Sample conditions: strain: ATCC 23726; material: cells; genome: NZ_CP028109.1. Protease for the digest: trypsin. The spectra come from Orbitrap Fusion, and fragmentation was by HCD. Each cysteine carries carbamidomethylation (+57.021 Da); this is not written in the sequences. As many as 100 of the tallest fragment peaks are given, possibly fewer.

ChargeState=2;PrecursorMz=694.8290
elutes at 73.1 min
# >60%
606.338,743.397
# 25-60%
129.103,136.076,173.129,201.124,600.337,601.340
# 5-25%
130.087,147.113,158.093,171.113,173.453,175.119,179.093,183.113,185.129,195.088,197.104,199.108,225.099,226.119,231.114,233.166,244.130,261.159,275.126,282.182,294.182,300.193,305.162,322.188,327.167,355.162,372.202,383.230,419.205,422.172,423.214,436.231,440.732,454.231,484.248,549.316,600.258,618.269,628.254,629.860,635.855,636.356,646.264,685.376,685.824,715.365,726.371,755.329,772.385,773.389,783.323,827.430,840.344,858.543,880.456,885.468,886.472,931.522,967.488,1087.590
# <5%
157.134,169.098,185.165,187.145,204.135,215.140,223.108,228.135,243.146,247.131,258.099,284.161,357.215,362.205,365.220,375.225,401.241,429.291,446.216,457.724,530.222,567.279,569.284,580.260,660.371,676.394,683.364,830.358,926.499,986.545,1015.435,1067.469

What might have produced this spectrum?
[-17.0265]-QFYSHHGLNFR
Posterior probability: 0.99

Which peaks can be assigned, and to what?
imm. Y (136.076), y(1)-NH3 (158.093), y(1) (175.119), a(2) (231.114), y(2)-NH3 (305.162), y(2) (322.188), y(6)++ (372.202), y(3)-NH3 (419.205), b(3) (422.172), y(3) (436.231), y(7)++ (440.732), y(8)++ (484.248), y(4) (549.316), y(5) (606.338), a(5) (618.269), b(5)-H2O (628.254), b(5) (646.264), precursor-H2O++ (685.824), y(6)-NH3 (726.371), y(6) (743.397), a(6) (755.329), b(6) (783.323), b(7) (840.344), y(7) (880.456), y(8) (967.488), b(9) (1067.469)

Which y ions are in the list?
y1, y2, y3, y4, y5, y6, y7 and y8.